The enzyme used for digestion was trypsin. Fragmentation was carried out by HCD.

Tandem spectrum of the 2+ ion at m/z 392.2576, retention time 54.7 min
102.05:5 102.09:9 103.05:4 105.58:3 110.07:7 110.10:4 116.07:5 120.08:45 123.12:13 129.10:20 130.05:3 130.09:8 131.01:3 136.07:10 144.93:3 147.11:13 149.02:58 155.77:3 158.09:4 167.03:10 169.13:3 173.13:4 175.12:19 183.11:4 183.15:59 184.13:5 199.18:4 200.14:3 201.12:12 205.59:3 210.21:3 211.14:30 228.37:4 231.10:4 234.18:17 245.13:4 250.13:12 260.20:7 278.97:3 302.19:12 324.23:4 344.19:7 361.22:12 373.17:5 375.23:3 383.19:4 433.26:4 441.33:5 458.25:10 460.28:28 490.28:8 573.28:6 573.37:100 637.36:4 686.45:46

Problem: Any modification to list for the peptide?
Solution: Nope.

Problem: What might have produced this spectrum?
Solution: PLLVSVR
How sure: 98%

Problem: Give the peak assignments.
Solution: 158.09 y1-NH3+; 175.12 y1+; 183.15 a2+; 211.14 b2+; 324.23 b3+; 344.19 y3-NH3+; 361.22 y3+; 460.28 y4+; 573.37 y5+; 686.45 y6+